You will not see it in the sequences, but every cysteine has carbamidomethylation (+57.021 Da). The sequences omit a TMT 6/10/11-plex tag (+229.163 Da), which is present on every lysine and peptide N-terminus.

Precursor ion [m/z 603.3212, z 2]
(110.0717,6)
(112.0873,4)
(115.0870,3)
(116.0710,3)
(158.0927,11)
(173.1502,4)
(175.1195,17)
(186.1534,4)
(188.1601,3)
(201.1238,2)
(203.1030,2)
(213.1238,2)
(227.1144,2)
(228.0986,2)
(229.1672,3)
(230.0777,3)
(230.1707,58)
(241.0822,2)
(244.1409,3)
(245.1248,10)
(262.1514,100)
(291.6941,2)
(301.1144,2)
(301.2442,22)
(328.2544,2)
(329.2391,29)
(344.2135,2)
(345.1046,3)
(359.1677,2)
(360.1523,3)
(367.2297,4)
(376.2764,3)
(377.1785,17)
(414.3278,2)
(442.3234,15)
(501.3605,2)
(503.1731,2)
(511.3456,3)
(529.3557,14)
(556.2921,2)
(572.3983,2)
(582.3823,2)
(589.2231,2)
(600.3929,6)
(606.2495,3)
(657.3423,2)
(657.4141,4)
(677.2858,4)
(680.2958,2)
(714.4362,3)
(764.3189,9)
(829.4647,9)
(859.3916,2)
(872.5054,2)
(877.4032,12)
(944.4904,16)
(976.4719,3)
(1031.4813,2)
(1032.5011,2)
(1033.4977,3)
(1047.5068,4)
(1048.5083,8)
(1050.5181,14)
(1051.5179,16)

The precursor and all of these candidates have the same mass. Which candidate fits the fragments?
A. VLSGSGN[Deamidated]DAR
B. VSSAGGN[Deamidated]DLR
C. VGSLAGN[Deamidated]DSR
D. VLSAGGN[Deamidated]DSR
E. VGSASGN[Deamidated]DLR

Result: D, VLSAGGN[Deamidated]DSR. Compare the matched b and y ions: 8 for A, 4 for B, 10 for C, 15 for D and 4 for E.

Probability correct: 99%
Interpreted peaks: imm. R-NH3 (112.09) | y1-NH3 (158.09) | y1 (175.12) | int LS (201.12) | int GGN[Deamidated] (230.08) | intact tag (230.17) | y2-H2O (244.14) | y2-NH3 (245.12) | y2 (262.15) | int AGGN[Deamidated] (301.11) | a1 (301.24) | b1 (329.24) | int GGN[Deamidated]D (345.10) | y3-H2O (359.17) | y3-NH3 (360.15) | y3 (377.18) | a2 (414.33) | b2 (442.32) | a3 (501.36) | b3-H2O (511.35) | b3 (529.36) | a4 (572.40) | b4-H2O (582.38) | y6-NH3 (589.22) | b4 (600.39) | y6 (606.25) | b5 (657.41) | y7 (677.29) | b6 (714.44) | y8 (764.32) | b7 (829.46) | y9-H2O (859.39) | y9 (877.40) | b8 (944.49)